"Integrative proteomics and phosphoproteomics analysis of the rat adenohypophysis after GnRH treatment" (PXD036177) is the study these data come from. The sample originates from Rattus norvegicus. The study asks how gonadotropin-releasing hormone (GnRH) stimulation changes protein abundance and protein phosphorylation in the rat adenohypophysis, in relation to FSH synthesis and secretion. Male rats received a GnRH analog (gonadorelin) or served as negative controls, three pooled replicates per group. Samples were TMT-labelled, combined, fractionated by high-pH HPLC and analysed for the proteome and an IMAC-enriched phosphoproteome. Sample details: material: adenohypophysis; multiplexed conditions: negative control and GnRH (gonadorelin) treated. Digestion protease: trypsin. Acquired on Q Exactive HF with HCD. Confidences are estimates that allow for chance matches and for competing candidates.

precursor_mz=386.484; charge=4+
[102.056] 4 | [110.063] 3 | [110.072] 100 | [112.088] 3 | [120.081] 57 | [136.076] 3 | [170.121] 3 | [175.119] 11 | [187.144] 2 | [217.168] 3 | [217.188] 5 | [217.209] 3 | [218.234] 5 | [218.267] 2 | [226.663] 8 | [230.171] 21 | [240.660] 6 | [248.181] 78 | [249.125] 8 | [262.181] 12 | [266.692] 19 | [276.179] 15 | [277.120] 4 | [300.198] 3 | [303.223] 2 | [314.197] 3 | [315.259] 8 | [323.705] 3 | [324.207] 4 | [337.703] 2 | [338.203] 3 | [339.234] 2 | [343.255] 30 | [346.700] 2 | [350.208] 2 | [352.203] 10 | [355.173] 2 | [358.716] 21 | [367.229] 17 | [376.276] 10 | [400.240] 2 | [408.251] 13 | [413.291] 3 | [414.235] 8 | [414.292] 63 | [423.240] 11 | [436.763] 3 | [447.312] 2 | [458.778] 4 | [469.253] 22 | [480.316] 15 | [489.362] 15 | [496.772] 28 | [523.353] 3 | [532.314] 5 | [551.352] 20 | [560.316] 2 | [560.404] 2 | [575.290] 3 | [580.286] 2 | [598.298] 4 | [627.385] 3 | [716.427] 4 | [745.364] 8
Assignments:
Imm-H 110.072
Imm-F 120.081
intact tag 230.171
y2^2 266.692
b1 367.229
b2 480.316
y5^2 408.251
y1 175.119
b2^2 240.660
y7^2 532.314
y6^2 458.778
y3^2 324.207
Imm-R-NH3 112.088
b3^2 314.197
b3 627.385
a1 339.234
Peptide call: (+229.16)-HLFTPADK(+229.16)R (99%)
Molecular formula: C65[13C]8H117N17[15N]2O17; Matched intensity: 38%; Bonds covered: 7 of 8; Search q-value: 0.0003; From protein: DIS3 homolog, exosome endoribonuclease and 3'-5' exoribonuclease (Dis3, F7EPZ4); Residues: 439-447; Taxon: Rattus norvegicus; Measured neutral mass: 1541.907 Da; Order not shown by the fragments: P5-A6